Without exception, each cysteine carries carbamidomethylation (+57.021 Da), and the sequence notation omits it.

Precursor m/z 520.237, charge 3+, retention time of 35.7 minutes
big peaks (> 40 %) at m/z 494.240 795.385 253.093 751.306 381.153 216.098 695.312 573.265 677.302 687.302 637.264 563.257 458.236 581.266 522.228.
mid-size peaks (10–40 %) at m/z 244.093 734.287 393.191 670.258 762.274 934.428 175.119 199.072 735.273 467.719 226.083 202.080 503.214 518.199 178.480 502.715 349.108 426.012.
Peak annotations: y1 at 175.119; y3 at 393.191; y4 at 522.228; y5 at 637.264; y6 at 751.306; b2 at 253.093; b3 at 381.153; b4 at 494.240; b5 at 581.266; b6 at 695.312; y4-CH4SO at 458.236; y5-CH4SO at 573.265; y6-CH4SO at 687.302; y6-NH3 at 734.287; b5-H2O at 563.257; b6-H2O at 677.302; int(SN) at 202.080
Proposed peptide: DHQISNLNDEM[+15.9949]AR
Certainty: firm, 99%
Mods: oxidation on M11 | Molecular formula: C61H99N21O25S | Intensity explained: 67% | Cleavages seen: 10 of 12 | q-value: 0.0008 | From protein: Myosin heavy chain, muscle (BV898_01897, A0A1W0X9Z6) | Species: Hypsibius exemplaris | Precursor neutral mass: 1557.689 Da | Order not shown by the fragments: D1-H2, M11-A12

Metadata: Organisms in this study: Ramazzottius varieornatus and Hypsibius exemplaris. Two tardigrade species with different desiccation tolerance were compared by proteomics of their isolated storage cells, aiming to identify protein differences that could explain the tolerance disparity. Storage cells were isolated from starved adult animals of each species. Recorded for this sample: material: storage cells; treatment: starved 48 h. Peptides were generated by digestion with trypsin. The peptide ions were fragmented by HCD; the mass spectrometer was Orbitrap Exploris 480.